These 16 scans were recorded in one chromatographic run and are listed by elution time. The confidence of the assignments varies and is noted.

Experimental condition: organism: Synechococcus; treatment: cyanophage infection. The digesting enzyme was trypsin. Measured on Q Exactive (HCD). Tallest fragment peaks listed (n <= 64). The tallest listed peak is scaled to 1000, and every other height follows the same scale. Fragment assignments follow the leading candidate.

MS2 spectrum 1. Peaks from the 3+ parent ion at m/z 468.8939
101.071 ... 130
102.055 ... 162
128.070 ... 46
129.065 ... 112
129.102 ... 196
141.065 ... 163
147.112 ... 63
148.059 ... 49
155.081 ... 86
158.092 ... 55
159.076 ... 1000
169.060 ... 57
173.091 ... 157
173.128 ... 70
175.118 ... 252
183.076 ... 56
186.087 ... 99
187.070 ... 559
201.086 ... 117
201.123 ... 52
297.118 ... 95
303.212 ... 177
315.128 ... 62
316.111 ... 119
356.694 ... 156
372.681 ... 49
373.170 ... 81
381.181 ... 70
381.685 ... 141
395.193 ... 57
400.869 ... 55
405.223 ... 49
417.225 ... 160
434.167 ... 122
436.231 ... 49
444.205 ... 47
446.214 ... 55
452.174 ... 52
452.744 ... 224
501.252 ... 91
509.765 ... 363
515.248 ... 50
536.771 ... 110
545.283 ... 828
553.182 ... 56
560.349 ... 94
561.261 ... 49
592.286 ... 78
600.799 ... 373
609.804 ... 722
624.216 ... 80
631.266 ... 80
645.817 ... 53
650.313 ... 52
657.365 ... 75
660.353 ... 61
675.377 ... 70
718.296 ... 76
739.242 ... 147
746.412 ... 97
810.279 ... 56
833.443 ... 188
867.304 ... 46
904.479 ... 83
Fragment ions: y1 (175.118); y2 (303.212); y4 (560.349); y5 (675.377); y6 (746.412); y7 (833.443); y7^2 (417.225); y8 (904.479); y8^2 (452.744); y9^2 (509.765); y10^2 (545.283); y11^2 (609.804); b2 (187.070); b3 (316.111); y1-NH3 (158.092); y5-H2O (657.365); y9-NH3^2 (501.252); y10-NH3^2 (536.771); y11-H2O^2 (600.799); b2-H2O (169.060); a2 (159.076); internal AE-CO (173.091); internal AE-H2O (183.076); internal AN (186.087); internal AE (201.086); internal EAN-H2O (297.118); internal EAN (315.128); internal DKE (373.170); internal ADKE (444.205); imm E (102.055)
Candidate: DAEANASADKEKR, 99%
Error: -3.0 ppm; Explained intensity: 71%; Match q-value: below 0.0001

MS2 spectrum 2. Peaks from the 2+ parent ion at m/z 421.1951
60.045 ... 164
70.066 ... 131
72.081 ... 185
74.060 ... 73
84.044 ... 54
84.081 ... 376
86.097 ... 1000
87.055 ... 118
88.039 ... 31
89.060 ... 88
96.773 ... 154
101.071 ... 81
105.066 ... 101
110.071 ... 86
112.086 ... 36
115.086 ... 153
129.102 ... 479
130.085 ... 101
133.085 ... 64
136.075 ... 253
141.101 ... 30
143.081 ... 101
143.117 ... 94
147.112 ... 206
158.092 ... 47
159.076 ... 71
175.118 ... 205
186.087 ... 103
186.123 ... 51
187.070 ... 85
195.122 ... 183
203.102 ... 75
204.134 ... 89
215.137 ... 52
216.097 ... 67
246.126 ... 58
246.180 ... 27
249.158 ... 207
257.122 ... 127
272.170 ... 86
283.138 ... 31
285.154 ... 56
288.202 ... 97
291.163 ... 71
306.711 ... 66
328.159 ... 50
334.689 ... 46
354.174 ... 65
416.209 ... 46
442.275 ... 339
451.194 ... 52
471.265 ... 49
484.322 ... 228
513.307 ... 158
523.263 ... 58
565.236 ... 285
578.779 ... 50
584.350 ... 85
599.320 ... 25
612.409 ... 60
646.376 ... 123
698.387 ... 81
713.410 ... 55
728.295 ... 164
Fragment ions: y1 (147.112); y2 (204.134); y3 (291.163); y4 (451.194); y5 (565.236); y6 (728.295); y1-H2O (129.102); y1-NH3 (130.085); y2-H2O (186.123); a2 (249.158); imm S (60.045); imm K-NH3 (84.081); imm L/I (86.097); imm N (87.055); imm Y (136.075)
Candidate: IYNC[Carbamidomethyl]SGK, 99%
Error: -5.2 ppm; Explained intensity: 45%; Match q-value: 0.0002

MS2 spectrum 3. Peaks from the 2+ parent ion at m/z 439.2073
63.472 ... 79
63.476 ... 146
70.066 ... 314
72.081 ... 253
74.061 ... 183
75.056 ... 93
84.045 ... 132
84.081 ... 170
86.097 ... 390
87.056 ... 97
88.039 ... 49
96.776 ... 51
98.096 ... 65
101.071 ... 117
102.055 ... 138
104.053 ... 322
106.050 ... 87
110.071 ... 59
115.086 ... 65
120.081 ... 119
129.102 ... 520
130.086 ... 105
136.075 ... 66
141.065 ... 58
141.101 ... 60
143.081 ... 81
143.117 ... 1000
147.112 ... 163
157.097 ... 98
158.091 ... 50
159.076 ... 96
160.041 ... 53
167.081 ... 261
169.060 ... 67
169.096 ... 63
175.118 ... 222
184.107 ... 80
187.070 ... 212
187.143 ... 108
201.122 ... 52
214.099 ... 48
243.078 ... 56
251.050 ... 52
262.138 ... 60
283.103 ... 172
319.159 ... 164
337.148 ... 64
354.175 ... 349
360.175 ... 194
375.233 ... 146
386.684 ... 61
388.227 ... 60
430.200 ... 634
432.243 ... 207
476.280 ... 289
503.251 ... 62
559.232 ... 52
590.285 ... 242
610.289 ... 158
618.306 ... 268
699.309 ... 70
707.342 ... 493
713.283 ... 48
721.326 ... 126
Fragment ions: y1 (147.112); y2 (262.138); y3 (319.159); y4 (432.243); y6 (618.306); y1-H2O (129.102); y1-NH3 (130.086); b2-NH3 (243.078); b7-H2O (713.283); a1 (101.071); prec-H2O^2 (430.200); imm E-H2O (84.045); imm K-NH3 (84.081); imm L/I (86.097); imm D (88.039); imm E (102.055); imm M (104.053)
Candidate: QMGELGDK, 99%
Error: -1.2 ppm; Explained intensity: 34%; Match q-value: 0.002

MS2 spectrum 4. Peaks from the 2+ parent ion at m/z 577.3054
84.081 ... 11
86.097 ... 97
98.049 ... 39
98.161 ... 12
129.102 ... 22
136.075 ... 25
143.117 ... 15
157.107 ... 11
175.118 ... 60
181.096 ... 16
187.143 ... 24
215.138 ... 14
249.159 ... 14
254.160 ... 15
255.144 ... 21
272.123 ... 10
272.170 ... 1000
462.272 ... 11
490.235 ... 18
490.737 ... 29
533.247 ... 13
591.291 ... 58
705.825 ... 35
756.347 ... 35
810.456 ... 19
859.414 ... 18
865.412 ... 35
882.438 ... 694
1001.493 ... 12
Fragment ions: y1 (175.118); y2 (272.170); b8 (882.438); y1-H2O (157.107); y2-H2O (254.160); y2-NH3 (255.144); y9-NH3^2 (490.737); b8-NH3 (865.412); imm L/I (86.097)
Candidate: RQSANPLDPR, 60%

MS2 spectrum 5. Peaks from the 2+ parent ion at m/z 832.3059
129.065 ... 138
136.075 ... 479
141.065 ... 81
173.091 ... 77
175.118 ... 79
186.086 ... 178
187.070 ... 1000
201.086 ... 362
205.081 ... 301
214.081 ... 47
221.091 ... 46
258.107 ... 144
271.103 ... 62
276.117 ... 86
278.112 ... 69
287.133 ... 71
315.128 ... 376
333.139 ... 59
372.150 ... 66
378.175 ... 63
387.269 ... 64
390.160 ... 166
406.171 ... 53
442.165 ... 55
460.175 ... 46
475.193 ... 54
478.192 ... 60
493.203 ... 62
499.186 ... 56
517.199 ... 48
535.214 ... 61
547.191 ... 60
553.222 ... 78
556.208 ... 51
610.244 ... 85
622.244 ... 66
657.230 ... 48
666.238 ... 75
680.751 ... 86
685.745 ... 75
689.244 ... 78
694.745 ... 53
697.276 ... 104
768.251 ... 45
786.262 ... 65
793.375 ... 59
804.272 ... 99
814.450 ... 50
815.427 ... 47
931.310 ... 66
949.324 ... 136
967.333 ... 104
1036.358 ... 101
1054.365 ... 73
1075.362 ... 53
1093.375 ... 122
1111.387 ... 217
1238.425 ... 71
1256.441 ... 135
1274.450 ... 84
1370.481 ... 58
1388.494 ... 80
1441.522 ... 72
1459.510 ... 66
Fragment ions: y2 (205.081); y3 (276.117); y4 (333.139); y5 (390.160); y6 (553.222); y7 (610.244); y8 (697.276); b7 (460.175); b8 (517.199); b10 (689.244); b11 (804.272); b12 (967.333); b13 (1054.365); b14 (1111.387); b15 (1274.450); b17 (1388.494); y2-H2O (187.070); y3-H2O (258.107); y4-H2O (315.128); y5-H2O (372.150); y6-H2O (535.214); b3-H2O (214.081); b4-H2O (271.103); b7-H2O (442.165); b8-H2O (499.186); b9-H2O (556.208); b11-H2O (786.262); b12-H2O (949.324); b13-H2O (1036.358); b14-H2O (1093.375); b15-H2O (1256.441); b17-H2O (1370.481); b18-H2O (1441.522); internal GA (129.065); internal AE-CO (173.091); internal GGA (186.086); internal AE (201.086); internal GY (221.091); internal GYG (278.112); imm Y (136.075)
Candidate: GSSGGGGGGDDYSGYGGAEG, 99%
Error: -3.5 ppm; Explained intensity: 79%; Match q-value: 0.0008

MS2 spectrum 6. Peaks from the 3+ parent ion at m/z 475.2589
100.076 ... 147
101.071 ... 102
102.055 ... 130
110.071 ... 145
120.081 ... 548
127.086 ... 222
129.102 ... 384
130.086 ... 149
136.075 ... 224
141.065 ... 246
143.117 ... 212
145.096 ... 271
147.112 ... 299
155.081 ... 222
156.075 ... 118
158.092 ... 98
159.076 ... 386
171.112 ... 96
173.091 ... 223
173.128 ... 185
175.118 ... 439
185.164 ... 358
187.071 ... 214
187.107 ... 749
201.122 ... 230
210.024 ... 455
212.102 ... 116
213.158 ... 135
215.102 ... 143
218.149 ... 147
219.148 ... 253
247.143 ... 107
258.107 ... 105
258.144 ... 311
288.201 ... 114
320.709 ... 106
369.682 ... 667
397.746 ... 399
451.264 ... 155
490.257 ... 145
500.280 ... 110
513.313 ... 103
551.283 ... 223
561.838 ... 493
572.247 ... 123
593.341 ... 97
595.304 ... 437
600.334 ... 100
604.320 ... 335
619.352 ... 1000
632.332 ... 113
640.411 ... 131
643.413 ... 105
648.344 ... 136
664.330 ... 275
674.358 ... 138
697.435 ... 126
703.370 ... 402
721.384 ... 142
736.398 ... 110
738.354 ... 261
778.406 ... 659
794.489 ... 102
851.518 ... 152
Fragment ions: y1 (175.118); y2 (288.201); y4 (513.313); y10^2 (561.838); y11^2 (619.352); b2 (187.071); y1-NH3 (158.092); a2 (159.076); imm Q (101.071); imm E (102.055)
Candidate: GEDGSIRPVPQLR, 90%
Error: -2.1 ppm; Explained intensity: 20%; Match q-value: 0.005

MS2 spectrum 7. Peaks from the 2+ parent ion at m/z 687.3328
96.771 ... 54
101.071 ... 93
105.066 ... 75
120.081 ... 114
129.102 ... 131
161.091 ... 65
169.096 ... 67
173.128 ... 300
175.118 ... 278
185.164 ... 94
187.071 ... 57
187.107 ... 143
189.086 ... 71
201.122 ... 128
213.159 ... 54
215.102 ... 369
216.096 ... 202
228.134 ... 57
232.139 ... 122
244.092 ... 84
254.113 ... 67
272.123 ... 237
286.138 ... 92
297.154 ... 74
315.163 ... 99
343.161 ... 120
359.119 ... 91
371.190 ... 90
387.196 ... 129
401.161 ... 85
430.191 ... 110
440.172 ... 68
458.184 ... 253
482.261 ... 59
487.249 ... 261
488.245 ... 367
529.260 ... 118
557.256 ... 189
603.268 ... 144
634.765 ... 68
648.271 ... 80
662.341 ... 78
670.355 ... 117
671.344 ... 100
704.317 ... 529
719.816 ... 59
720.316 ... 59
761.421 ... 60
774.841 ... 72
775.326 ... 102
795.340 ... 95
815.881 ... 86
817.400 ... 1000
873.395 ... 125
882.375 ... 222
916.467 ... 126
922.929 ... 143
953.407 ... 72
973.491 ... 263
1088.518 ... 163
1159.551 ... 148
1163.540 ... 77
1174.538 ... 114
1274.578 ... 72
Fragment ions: y1 (175.118); y3 (387.196); y4 (488.245); y5 (603.268); y6 (704.317); y7 (817.400); y8 (916.467); y9 (973.491); y9^2 (487.249); y10 (1088.518); y11 (1159.551); y12 (1274.578); b2 (215.102); b3 (286.138); b4 (401.161); b5 (458.184); b6 (557.256); b5-H2O (440.172); a2 (187.107); a5 (430.191); a6 (529.260); internal VI-CO (185.164); internal DA (187.071); internal VI (213.159); internal ADG (244.092); internal DGV (272.123); internal ADGV (343.161); internal DADG (359.119)
Candidate: VDADGVITDTPDR, 99%
Error: +2.9 ppm; Explained intensity: 61%; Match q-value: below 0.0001

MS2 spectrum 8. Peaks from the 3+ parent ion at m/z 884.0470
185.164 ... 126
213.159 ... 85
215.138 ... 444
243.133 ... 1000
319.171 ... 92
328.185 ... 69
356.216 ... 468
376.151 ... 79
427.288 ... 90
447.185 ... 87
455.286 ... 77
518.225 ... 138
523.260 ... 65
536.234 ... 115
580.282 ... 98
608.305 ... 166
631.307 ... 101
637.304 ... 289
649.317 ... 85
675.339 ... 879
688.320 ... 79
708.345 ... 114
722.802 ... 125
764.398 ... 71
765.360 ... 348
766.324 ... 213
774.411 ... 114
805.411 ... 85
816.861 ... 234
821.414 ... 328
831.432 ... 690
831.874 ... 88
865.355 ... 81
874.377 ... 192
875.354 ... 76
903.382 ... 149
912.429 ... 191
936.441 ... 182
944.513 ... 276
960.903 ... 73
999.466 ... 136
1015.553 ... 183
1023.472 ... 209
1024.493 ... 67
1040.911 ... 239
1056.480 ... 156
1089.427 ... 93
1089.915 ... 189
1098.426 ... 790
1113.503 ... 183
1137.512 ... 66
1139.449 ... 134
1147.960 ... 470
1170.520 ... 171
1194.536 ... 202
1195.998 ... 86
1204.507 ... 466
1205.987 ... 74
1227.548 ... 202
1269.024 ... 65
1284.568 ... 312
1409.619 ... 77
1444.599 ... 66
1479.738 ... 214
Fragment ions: y5 (608.305); y7 (764.398); y8 (821.414); y9 (936.441); y10 (1023.472); y11 (1137.512); y12 (1194.536); y14 (1409.619); y18^2 (903.382); y19^2 (960.903); y20^2 (1040.911); y21^2 (1098.426); y22^2 (1147.960); y23^2 (1204.507); y24^2 (1269.024); b2 (243.133); b3 (356.216); b4 (455.286); y21-H2O^2 (1089.427); y21-NH3^2 (1089.915); y22-NH3^2 (1139.449); a2 (215.138); a4 (427.288); internal LV-CO (185.164); internal LV (213.159); internal LVD (328.185)
Candidate: LELVDC[Carbamidomethyl]DGSHDSQGNSDGGVTC[Carbamidomethyl]SIK, 99%
Error: -3.4 ppm; Explained intensity: 48%; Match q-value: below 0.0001

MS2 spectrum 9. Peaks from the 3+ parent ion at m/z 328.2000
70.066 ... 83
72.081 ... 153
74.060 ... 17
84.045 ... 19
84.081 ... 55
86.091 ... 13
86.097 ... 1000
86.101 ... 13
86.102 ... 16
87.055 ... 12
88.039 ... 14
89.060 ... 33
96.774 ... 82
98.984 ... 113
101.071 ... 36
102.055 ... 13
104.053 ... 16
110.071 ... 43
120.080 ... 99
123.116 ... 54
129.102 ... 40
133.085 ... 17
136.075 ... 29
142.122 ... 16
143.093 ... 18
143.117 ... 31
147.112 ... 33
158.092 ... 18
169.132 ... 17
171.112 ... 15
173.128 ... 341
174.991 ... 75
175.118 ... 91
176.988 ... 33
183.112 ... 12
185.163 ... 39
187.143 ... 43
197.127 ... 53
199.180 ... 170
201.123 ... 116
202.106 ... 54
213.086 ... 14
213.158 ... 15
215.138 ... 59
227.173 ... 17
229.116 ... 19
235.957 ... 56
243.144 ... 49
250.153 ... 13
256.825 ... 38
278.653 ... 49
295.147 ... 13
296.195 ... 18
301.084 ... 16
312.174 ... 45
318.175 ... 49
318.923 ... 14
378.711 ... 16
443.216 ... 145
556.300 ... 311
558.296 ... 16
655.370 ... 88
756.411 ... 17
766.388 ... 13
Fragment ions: y1 (175.118); y2 (312.174); y3 (443.216); y4 (556.300); y4^2 (278.653); y5 (655.370); y6 (756.411); y6^2 (378.711); b2 (227.173); y1-NH3 (158.092); y2-NH3 (295.147); a2 (199.180); internal TV-CO (173.128); internal TV-H2O (183.112); internal VL-CO (185.163); internal LT-CO (187.143); internal LT-H2O (197.127); internal TV (201.123); internal VL (213.158); internal LT (215.138); imm V (72.081); imm T (74.060); imm L/I (86.097); imm M (104.053); imm H (110.071)
Candidate: LLTVLMHR, 99%
Error: -1.2 ppm; Explained intensity: 68%; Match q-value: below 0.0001

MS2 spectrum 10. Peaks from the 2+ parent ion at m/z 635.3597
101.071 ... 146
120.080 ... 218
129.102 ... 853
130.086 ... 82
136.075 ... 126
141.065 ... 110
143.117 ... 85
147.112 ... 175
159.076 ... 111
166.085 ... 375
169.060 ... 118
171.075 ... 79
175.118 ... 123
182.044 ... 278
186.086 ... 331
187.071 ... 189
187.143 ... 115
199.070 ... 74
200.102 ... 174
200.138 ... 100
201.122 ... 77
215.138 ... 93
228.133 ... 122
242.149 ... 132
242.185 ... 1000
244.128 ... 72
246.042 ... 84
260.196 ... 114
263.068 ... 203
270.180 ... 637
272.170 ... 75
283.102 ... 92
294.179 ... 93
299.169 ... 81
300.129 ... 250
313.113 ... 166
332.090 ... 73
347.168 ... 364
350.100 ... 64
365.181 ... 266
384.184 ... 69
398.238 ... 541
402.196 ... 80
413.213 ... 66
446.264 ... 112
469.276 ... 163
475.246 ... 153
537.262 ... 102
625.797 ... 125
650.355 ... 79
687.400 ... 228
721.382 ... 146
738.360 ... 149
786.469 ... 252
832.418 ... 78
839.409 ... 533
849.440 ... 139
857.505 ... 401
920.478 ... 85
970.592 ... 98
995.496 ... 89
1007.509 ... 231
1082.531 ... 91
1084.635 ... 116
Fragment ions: y1 (147.112); y4 (446.264); y6 (687.400); y7 (786.469); y8 (857.505); y9 (970.592); y10 (1084.635); b2 (186.086); b3 (300.129); b4 (413.213); y1-H2O (129.102); y1-NH3 (130.086); y2-H2O (200.138); y2-NH3 (201.122); b2-NH3 (169.060); b3-NH3 (283.102); imm Q (101.071)
Candidate: GQNLAVLQVEAK, 99%
Error: -3.2 ppm; Explained intensity: 29%; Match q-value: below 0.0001

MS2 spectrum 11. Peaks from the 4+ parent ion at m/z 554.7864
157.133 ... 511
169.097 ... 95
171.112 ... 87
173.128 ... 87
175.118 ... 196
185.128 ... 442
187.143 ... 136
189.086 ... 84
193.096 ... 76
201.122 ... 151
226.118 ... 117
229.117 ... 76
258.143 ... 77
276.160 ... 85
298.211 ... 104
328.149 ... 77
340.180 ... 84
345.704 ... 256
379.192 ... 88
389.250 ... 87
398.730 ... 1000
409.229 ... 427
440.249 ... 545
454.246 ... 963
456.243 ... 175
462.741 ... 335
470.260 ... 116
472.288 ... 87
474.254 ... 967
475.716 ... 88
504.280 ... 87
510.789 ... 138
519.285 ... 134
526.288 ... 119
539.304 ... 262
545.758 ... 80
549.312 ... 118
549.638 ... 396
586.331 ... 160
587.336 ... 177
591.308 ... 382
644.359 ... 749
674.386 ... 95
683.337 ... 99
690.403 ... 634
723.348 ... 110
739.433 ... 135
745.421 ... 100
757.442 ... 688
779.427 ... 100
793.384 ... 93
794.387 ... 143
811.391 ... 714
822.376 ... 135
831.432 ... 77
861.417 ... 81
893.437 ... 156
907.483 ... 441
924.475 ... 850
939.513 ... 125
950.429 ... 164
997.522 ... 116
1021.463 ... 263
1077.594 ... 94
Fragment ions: y1 (175.118); y3 (409.229); y6 (690.403); y6^2 (345.704); y9 (997.522); b8 (822.376); b10 (950.429); b10^2 (475.716); b11 (1021.463)
Candidate: AGIHNDVDAGAVVSGYPAIPHR, 90%
Error: +1.4 ppm; Explained intensity: 14%; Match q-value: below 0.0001

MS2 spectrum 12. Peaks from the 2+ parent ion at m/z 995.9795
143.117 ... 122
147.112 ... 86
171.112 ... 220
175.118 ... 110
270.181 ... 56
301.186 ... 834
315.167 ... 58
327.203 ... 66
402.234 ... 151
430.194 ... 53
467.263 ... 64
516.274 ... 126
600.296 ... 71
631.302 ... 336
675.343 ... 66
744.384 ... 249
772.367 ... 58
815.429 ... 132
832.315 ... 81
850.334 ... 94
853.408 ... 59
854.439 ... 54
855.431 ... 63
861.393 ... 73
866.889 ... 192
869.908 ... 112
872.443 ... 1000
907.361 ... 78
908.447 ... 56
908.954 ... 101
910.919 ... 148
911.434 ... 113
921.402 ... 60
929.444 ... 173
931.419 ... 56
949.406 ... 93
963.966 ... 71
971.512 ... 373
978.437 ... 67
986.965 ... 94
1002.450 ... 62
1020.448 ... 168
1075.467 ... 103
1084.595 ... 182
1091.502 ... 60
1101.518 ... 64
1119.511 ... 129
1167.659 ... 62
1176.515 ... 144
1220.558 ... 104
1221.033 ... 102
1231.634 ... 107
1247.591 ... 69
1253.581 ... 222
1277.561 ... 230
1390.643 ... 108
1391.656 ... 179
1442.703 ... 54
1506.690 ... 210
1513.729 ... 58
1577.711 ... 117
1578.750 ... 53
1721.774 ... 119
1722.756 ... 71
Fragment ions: y1 (147.112); y3 (301.186); y4 (402.234); y5 (516.274); y6 (631.302); y7 (744.384); y8 (815.429); y9 (872.443); y10 (971.512); y11 (1084.595); y12 (1231.634); y13 (1391.656); y14 (1506.690); y15 (1577.711); y17 (1721.774); y17^2 (861.393); y18^2 (910.919); b2 (171.112); b3 (270.181); b4 (327.203); b7 (600.296); b9 (907.361); b10 (1020.448); b11 (1119.511); y9-H2O (854.439); y15-CH4SO (1513.729); b6-H2O (467.263); a2 (143.117); prec-H2O^2 (986.965); internal VGSA (315.167)
Candidate: AVVGSADC[Carbamidomethyl]M[Oxidation]LVGAIDNTPGK, 99%
Error: -2.8 ppm; Explained intensity: 64%; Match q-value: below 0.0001

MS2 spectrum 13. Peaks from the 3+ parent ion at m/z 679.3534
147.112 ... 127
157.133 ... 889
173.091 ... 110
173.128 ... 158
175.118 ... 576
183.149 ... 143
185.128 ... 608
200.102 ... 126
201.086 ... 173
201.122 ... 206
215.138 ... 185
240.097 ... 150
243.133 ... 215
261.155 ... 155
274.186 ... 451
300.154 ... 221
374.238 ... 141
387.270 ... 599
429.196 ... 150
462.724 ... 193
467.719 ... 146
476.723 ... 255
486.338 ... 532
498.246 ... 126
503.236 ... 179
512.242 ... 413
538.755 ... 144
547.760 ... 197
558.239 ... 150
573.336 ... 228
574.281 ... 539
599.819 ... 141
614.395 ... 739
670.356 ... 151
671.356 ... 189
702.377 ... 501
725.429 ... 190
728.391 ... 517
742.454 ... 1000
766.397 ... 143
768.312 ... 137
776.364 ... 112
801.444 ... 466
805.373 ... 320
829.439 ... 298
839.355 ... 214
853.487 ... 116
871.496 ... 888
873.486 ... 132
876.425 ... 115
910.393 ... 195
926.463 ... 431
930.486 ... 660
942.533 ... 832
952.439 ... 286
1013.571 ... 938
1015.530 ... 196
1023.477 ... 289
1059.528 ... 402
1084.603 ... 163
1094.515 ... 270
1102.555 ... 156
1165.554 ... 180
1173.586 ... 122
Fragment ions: y1 (175.118); y2 (274.186); y3 (387.270); y4 (486.338); y5 (614.395); y6 (742.454); y7 (871.496); y8 (942.533); y9 (1013.571); y10 (1084.603); y16^2 (926.463); b2 (185.128); b7 (805.373); b8 (952.439); b8^2 (476.723); b9 (1023.477); b9^2 (512.242); b10 (1094.515); b10^2 (547.760); b11 (1165.554); y6-NH3 (725.429); y7-H2O (853.487); b8-H2O^2 (467.719); b9-H2O^2 (503.236); b10-H2O^2 (538.755); a2 (157.133); internal AE-CO (173.091); internal AE (201.086); internal LT (215.138)
Candidate: ALTDKEM[Oxidation]FAAAEQQVLVR, 99%
Error: -1.2 ppm; Explained intensity: 61%; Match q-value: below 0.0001

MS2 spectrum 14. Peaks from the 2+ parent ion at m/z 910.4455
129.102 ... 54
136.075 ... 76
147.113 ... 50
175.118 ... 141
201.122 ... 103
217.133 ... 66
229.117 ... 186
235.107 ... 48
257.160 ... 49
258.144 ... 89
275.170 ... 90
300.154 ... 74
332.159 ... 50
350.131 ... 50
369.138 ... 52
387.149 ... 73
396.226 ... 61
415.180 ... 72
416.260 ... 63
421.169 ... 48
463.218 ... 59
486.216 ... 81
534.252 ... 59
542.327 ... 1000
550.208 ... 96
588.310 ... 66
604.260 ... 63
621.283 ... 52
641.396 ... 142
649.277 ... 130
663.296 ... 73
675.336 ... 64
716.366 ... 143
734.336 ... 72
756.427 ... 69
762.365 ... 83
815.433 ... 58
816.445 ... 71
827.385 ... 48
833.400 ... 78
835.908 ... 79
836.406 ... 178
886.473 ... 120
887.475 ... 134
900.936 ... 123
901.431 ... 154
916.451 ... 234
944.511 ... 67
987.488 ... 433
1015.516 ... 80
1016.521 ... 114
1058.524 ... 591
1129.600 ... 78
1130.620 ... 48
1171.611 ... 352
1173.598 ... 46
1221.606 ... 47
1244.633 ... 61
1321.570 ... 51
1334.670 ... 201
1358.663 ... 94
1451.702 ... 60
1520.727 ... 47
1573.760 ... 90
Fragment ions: y1 (147.113); y2 (275.170); y5 (542.327); y6 (641.396); y7 (756.427); y8 (916.451); y9 (987.488); y10 (1058.524); y11 (1171.611); y12 (1334.670); y14 (1520.727); b2 (229.117); b3 (300.154); b4 (415.180); b5 (486.216); b6 (649.277); b7 (762.365); b8 (833.400); y1-H2O (129.102); y2-H2O (257.160); y2-NH3 (258.144); y15-H2O (1573.760); a2 (201.122); a6 (621.283); prec-H2O^2 (901.431); internal AY (235.107); internal DAY (350.131); internal EADA (387.149); internal ADAY (421.169); internal DAYL (463.218); imm Y (136.075)
Candidate: VEADAYLAAC[Carbamidomethyl]DVPGIQK, 99%
Error: -3.2 ppm; Explained intensity: 65%; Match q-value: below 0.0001

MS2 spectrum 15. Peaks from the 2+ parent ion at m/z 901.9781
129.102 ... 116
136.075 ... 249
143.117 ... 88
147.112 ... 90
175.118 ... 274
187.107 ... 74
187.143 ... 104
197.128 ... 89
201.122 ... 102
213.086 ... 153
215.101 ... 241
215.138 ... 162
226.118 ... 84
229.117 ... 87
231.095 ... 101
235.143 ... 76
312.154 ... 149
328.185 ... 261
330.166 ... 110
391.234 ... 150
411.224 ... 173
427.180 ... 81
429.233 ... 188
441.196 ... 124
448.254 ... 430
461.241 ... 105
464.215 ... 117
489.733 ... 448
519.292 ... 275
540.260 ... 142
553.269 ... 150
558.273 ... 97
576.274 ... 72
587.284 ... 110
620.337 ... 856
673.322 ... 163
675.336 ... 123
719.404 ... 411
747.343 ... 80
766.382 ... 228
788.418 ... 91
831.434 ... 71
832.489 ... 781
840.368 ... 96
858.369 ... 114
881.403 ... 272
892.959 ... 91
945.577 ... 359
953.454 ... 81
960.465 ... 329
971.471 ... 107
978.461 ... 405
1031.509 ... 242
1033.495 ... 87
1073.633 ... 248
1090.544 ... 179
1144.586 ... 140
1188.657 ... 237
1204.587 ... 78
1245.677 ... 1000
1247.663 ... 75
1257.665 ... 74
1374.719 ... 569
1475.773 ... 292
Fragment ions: y1 (147.112); y3 (391.234); y4 (448.254); y5 (519.292); y6 (620.337); y7 (719.404); y8 (832.489); y9 (945.577); y10 (1073.633); y11 (1188.657); y12 (1245.677); y13 (1374.719); y14 (1475.773); b2 (215.101); b3 (328.185); b4 (429.233); b5 (558.273); b9 (971.471); y1-H2O (129.102); b4-H2O (411.224); b5-H2O (540.260); b8-H2O (840.368); b9-H2O (953.454); a2 (187.107); internal LT-CO (187.143); internal LT-H2O (197.128); internal VT (201.122); internal TE-H2O (213.086); internal LT (215.138); internal AGP (226.118); internal DL (229.117); internal TE (231.095); internal DLT-H2O (312.154); internal DLT (330.166)
Candidate: VDLTEGDQILVTAGPFK, 99%
Error: -2.5 ppm; Explained intensity: 64%; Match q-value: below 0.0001

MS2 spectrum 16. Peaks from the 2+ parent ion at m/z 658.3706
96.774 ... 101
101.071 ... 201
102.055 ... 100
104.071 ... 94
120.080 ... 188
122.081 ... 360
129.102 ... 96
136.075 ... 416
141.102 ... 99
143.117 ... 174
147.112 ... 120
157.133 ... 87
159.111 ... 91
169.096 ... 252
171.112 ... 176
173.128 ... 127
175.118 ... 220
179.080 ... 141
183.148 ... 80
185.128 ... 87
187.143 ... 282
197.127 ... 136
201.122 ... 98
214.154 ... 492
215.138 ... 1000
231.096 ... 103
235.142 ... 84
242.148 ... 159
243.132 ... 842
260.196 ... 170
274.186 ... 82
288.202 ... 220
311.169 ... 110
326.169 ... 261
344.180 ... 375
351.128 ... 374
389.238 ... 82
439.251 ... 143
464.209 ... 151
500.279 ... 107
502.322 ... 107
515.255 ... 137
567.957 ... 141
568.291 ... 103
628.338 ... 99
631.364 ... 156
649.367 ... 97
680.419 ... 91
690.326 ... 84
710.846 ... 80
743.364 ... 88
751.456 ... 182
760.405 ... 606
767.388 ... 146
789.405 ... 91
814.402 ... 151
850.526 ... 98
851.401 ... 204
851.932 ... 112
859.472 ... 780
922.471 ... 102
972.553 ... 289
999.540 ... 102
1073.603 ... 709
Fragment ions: y1 (147.112); y2 (260.196); y3 (389.238); y4 (502.322); y5 (631.364); y6 (760.405); y7 (859.472); y8 (972.553); y9 (1073.603); b2 (243.132); b3 (344.180); y1-H2O (129.102); b3-H2O (326.169); b4-H2O (439.251); a2 (215.138); prec-H2O^2 (649.367); internal ET (231.096); imm E (102.055)
Candidate: LETLVEELELK, 99%
Error: -1.2 ppm; Explained intensity: 46%; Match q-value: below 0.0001